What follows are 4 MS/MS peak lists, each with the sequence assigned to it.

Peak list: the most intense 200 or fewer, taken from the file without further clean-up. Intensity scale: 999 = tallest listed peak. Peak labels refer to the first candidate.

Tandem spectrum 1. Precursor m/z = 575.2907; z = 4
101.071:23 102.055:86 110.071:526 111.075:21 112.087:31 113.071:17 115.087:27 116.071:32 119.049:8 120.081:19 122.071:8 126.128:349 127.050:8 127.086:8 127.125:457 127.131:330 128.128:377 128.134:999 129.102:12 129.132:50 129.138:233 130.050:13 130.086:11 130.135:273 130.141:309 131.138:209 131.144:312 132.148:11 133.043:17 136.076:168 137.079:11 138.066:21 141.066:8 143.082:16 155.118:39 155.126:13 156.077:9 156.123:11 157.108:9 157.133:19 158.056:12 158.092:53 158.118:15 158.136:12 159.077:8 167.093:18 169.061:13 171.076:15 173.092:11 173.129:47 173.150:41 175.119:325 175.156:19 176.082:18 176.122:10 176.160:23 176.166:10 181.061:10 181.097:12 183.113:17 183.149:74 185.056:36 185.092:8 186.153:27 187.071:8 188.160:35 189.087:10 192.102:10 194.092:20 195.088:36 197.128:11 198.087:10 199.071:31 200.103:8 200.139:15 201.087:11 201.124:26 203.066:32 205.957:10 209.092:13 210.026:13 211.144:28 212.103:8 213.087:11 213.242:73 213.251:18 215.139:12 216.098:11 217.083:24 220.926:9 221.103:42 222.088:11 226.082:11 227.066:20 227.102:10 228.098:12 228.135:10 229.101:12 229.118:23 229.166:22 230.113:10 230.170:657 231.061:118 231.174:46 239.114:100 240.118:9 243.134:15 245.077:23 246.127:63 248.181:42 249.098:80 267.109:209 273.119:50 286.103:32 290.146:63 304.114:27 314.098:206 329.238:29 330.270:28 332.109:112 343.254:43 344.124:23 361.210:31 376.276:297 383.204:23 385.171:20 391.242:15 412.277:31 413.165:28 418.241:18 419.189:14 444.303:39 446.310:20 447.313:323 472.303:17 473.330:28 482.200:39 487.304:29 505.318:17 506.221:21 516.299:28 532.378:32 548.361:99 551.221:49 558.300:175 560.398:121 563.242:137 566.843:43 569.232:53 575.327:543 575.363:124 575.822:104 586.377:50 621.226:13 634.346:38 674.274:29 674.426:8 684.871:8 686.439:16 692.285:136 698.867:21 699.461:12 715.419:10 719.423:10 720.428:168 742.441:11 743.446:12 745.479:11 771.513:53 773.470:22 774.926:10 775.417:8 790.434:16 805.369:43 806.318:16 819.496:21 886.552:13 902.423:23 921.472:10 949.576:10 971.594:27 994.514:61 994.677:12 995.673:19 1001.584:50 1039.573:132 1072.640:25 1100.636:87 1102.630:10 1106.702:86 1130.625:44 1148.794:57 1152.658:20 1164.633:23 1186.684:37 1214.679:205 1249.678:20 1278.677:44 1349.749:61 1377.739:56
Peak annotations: 175.119 = y1 +R, 290.146 = y2 +D, 419.189 = y3 +E, 506.221 = y4 +S, 563.242 = y5 +G, 692.285 = y6 +E, 805.369 = y7 +L, 902.423 = y8 +P, 267.109 = b2 +HE, 482.200 = b5 +SGA, 569.232 = b6 +S, 1039.573 = b8 +IK(tmt), 1152.658 = b9 +I, 634.346 = b10 2+ +D, 698.867 = b11 2+ +E, 157.108 = y1-H2O, 158.092 = y1-NH3, 273.119 = y2-NH3, 674.274 = y6-H2O, 249.098 = b2-H2O, 551.221 = b6-H2O, 1249.678 = b10-H2O, 239.114 = a2, 198.087 = int SGA-H2O, 216.098 = int SGA, 314.098 = int SED-H2O, 332.109 = int SED, 586.377 = int K(tmt)ID, 699.461 = int IK(tmt)ID, 715.419 = int K(tmt)IDE, 102.055 = immonium E, 110.071 = immonium H, 112.087 = immonium R-NH3, 230.170 = whole tag, 126.128 = reporter, 127.125 = reporter, 127.131 = reporter, 128.128 = reporter, 128.134 = reporter, 129.132 = reporter, 129.138 = reporter, 130.135 = reporter, 130.141 = reporter, 131.138 = reporter, 131.144 = reporter, 111.075 = immonium H M+1, 132.148 = reporter M+1, 176.122 = y1 M+1, 231.174 = whole tag M+1, 240.118 = a2 M+1
First choice: HESGASIK(tmt)IDEPLEGSEDR (99%)
From protein: Heterogeneous nuclear ribonucleoprotein K (HNRNPK, P61978); Species: Homo sapiens

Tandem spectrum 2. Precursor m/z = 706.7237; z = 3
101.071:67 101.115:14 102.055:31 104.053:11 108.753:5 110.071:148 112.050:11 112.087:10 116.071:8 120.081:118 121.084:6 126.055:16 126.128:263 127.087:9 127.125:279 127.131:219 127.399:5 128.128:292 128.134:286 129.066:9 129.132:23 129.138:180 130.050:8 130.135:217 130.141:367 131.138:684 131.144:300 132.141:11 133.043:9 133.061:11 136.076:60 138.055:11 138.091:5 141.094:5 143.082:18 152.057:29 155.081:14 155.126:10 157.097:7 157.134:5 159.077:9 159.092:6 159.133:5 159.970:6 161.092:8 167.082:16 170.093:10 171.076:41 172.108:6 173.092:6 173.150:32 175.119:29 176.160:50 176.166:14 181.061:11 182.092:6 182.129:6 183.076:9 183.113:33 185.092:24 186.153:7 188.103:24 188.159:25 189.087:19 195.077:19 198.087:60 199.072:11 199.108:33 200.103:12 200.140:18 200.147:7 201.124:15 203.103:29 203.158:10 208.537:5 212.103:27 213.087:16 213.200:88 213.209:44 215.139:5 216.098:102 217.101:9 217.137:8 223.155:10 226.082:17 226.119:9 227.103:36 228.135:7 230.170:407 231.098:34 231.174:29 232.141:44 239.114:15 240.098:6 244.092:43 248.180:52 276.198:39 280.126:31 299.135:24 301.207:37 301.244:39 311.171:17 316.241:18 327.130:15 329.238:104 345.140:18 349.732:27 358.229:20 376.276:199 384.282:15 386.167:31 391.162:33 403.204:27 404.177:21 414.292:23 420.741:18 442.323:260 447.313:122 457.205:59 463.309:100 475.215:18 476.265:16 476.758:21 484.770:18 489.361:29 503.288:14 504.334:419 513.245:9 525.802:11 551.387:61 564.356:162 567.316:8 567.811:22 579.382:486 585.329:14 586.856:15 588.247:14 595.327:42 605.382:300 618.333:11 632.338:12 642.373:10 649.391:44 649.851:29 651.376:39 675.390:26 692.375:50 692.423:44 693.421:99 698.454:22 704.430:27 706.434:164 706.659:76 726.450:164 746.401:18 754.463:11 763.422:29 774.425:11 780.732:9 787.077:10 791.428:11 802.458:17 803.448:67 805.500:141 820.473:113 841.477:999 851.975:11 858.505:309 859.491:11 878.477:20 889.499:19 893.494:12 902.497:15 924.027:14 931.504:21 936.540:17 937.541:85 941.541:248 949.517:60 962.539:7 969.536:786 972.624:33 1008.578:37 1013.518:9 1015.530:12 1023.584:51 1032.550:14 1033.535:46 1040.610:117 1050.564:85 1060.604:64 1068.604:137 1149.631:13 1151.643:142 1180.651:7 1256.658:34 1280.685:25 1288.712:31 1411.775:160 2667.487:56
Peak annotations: 447.313 = y2 +K(tmt)A, 504.334 = y3 +G, 605.382 = y4 +T, 820.473 = y6 +NT, 949.517 = y7 +E, 1050.564 = y8 +T, 1149.631 = y9 +V, 329.238 = b1 +(tmt)-V, 442.323 = b2 +L, 579.382 = b3 +H, 726.450 = b4 +F, 841.477 = b5 +D, 969.536 = b6 +Q, 1068.604 = b7 +V, 585.329 = b8 2+ +T, 649.851 = b9 2+ +E, 802.458 = y6-H2O, 803.448 = y6-NH3, 931.504 = y7-H2O, 1032.550 = y8-H2O, 1033.535 = y8-NH3, 476.265 = b6-H2O 2+, 476.758 = b6-NH3 2+, 525.802 = b7-H2O 2+, 1151.643 = b8-H2O, 1280.685 = b9-H2O, 301.244 = a1, 551.387 = a3, 698.454 = a4, 941.541 = a6, 1040.610 = a7, 159.077 = int TG, 183.113 = int VT-H2O, 185.092 = int TT-H2O, 188.103 = int NT-CO, 198.087 = int NT-H2O, 200.140 = int QV-CO, 201.124 = int VT, 203.103 = int TT, 213.087 = int TE-H2O, 216.098 = int NT, 228.135 = int QV, 231.098 = int TE, 244.092 = int DQ, 327.130 = int TEN-H2O, 345.140 = int TEN, 391.162 = int FDQ, 513.245 = int LHFD, 101.071 = immonium Q, 102.055 = immonium E, 110.071 = immonium H, 120.081 = immonium F, 230.170 = whole tag, 126.128 = reporter, 127.125 = reporter, 127.131 = reporter, 128.128 = reporter, 128.134 = reporter, 129.132 = reporter, 129.138 = reporter, 130.135 = reporter, 130.141 = reporter, 131.138 = reporter, 131.144 = reporter, 121.084 = immonium F M+1, 132.141 = reporter M+1, 217.101 = int NT M+1, 231.174 = whole tag M+1
First choice: (tmt)-VLHFDQVTENTTGK(tmt)A (99%)
From protein: Serpin B3 (SERPINB3, P29508); Species: Homo sapiens; Termini: one end was not made by the enzyme

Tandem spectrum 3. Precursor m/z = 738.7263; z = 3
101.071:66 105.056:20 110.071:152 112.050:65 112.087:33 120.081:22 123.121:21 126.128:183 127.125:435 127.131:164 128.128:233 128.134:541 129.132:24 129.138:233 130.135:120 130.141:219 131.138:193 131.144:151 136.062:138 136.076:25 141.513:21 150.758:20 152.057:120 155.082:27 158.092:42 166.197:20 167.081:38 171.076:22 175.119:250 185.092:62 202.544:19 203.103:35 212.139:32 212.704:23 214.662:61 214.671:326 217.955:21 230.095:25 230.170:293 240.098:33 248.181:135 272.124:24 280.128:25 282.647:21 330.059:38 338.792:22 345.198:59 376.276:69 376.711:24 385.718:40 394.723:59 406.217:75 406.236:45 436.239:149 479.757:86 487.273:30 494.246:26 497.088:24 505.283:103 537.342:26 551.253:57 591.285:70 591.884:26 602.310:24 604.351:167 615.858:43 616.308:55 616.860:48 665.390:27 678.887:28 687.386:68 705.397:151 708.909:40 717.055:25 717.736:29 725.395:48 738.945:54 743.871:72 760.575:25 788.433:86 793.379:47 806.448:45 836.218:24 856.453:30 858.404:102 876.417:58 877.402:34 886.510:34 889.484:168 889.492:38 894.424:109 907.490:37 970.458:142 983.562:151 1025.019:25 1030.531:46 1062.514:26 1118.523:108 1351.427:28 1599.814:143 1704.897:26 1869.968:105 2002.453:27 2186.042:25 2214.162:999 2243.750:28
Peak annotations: 175.119 = y1 +R, 886.510 = y8, 983.562 = y9 +P, 1869.968 = y16, 345.198 = b1 +(tmt)-D, 494.246 = b6 2+, 1118.523 = b7 +M, 616.308 = b8 2+ +L, 743.871 = b11 2+ +PAS, 1599.814 = b12 +L, 158.092 = y1-NH3, 970.458 = b6-NH3, 551.253 = b7-NH3 2+, 2214.162 = precursor, 101.071 = immonium Q, 110.071 = immonium H, 112.087 = immonium R-NH3, 136.076 = immonium Y, 230.170 = whole tag, 126.128 = reporter, 127.125 = reporter, 127.131 = reporter, 128.128 = reporter, 128.134 = reporter, 129.132 = reporter, 129.138 = reporter, 130.135 = reporter, 130.141 = reporter, 131.138 = reporter, 131.144 = reporter
First choice: (tmt)-DGYRHEMLPASLIQAQR (99%)
From protein: 6-phosphogluconate dehydrogenase, decarboxylating (PGD, P52209); Species: Homo sapiens; Termini: one end was not made by the enzyme

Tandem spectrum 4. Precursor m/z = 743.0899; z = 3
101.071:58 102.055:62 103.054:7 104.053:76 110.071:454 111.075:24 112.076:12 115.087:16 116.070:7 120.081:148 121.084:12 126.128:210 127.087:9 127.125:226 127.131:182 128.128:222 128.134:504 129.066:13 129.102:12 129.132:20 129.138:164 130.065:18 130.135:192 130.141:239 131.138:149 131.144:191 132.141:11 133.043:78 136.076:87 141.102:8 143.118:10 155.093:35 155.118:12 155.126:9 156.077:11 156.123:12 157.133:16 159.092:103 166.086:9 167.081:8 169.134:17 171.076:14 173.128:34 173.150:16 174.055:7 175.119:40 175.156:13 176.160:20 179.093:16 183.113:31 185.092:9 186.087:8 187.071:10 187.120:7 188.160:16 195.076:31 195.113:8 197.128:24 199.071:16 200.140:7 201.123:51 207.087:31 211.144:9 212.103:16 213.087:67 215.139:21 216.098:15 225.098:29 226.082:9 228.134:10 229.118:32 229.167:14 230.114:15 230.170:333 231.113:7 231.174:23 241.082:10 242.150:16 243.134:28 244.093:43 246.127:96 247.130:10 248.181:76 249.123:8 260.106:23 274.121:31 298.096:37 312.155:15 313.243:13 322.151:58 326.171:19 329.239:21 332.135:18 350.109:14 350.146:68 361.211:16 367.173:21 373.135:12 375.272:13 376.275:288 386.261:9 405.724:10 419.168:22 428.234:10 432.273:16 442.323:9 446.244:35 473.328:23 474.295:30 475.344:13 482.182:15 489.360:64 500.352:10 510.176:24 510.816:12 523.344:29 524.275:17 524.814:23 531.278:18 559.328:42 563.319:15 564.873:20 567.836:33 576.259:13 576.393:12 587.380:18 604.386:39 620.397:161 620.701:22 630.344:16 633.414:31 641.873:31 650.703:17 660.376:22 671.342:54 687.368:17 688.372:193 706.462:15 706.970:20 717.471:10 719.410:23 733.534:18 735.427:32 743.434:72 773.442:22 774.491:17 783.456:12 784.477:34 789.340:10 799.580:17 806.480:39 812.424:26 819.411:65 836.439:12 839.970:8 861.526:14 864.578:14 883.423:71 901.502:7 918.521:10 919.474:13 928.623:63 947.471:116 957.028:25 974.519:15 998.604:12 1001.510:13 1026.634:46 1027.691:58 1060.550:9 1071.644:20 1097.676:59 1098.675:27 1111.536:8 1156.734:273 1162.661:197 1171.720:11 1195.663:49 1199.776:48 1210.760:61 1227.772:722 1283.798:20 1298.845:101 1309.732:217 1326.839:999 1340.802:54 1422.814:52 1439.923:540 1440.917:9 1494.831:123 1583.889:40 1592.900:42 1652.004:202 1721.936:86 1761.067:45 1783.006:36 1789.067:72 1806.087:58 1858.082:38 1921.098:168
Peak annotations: 166.086 = y1 +F, 576.259 = y4 +HC(cam)I, 329.239 = b1 +(tmt)-V, 442.323 = b2 +L, 799.580 = b3 +K(tmt), 928.623 = b4 +E, 1027.691 = b5 +V, 1156.734 = b6 +E, 1227.772 = b7 +A, 1326.839 = b8 +V, 1439.923 = b9 +I, 1652.004 = b11 +PD, 1789.067 = b12 +H, 1199.776 = a7, 1298.845 = a8, 1761.067 = a12, 185.092 = int PD-CO, 201.123 = int EV-CO, 211.144 = int IP, 213.087 = int PD, 229.118 = int EV, 246.127 = int C(cam)I-CO, 274.121 = int C(cam)I, 298.096 = int HC(cam), 326.171 = int IPD, 350.146 = int PDH, 510.176 = int PDHC(cam), 102.055 = immonium E, 110.071 = immonium H, 120.081 = immonium F, 133.043 = immonium C(cam), 230.170 = whole tag, 126.128 = reporter, 127.125 = reporter, 127.131 = reporter, 128.128 = reporter, 128.134 = reporter, 129.132 = reporter, 129.138 = reporter, 130.135 = reporter, 130.141 = reporter, 131.138 = reporter, 131.144 = reporter, 111.075 = immonium H M+1, 121.084 = immonium F M+1, 132.141 = reporter M+1, 231.174 = whole tag M+1, 247.130 = int C(cam)I-CO M+1, 1440.917 = b9 M+1
First choice: (tmt)-VLK(tmt)EVEAVIPDHC(cam)IF (98%)
From protein: Trifunctional enzyme subunit alpha, mitochondrial (HADHA, P40939); Species: Homo sapiens; Termini: one end was not made by the enzyme

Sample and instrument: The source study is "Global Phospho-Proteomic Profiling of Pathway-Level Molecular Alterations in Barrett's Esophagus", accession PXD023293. Sample species: Homo sapiens. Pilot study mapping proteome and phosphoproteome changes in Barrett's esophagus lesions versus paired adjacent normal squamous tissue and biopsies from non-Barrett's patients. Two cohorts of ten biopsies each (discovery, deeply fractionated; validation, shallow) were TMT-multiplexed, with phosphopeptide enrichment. The peptides come from proteins digested with trypsin. MS/MS acquired on Q Exactive HF-X. These are deconvoluted peaks, so an ion of higher charge, the precursor included, can appear at its 1+ m/z.